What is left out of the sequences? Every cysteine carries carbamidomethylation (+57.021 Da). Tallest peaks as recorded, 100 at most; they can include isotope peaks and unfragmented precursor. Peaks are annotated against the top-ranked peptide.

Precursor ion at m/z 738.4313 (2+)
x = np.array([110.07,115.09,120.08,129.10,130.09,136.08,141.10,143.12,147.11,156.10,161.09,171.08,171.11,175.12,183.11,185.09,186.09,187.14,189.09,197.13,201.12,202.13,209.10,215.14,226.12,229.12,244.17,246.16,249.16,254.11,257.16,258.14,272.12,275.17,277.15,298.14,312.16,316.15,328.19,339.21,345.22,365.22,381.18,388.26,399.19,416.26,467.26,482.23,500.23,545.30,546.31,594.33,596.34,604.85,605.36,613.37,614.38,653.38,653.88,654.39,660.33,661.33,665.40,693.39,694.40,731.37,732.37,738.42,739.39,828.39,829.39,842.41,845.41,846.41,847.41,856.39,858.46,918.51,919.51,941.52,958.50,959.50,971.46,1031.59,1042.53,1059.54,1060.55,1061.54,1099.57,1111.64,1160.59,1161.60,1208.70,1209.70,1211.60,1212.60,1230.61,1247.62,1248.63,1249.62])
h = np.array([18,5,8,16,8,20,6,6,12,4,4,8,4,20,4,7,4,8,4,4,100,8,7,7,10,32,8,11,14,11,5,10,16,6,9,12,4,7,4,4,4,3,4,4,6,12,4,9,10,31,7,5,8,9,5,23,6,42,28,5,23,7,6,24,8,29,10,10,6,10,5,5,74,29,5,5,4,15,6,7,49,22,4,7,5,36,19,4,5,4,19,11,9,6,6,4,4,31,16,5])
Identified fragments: 147.11 = y_1 +K, 275.17 = y_2 +Q, 388.26 = y_3 +I, 613.37 = y_5 +PQ, 1111.64 = y_10, 1208.70 = y_11 +P, 604.85 = y_11²⁺, 653.38 = y_12²⁺ +P, 171.11 = b_2 +VA, 365.22 = b_4 +PP, 129.10 = y_1-H2O, 130.09 = y_1-NH3, 257.16 = y_2-H2O, 258.14 = y_2-NH3, 596.34 = y_5-NH3, 143.12 = a_2, 605.36 = y_11²⁺ M+1, 653.88 = y_12²⁺ M+1, 654.39 = y_12²⁺ M+2, 1209.70 = y_11 M+1
Top candidate: VAPPGLTQVPQIQK
Match confidence: 90%
Formula: C67H114N18O19 | Precursor error: -1.8 ppm | Explained intensity: 17% | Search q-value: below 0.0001 | Protein match: Sodium/potassium-transporting ATPase subunit beta-1 (ATP1B1, Q9TT37) | Organism: Oryctolagus cuniculus | Stretches of unproven order: V1-A2, G5-V9, P10-Q11

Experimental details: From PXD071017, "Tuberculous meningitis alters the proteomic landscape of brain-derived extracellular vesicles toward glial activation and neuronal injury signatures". Sampled organism(s): Oryctolagus cuniculus. Conditions of this sample: material: brain-derived extracellular vesicles. The enzyme used for digestion was trypsin. The instrument used was Orbitrap Exploris 240.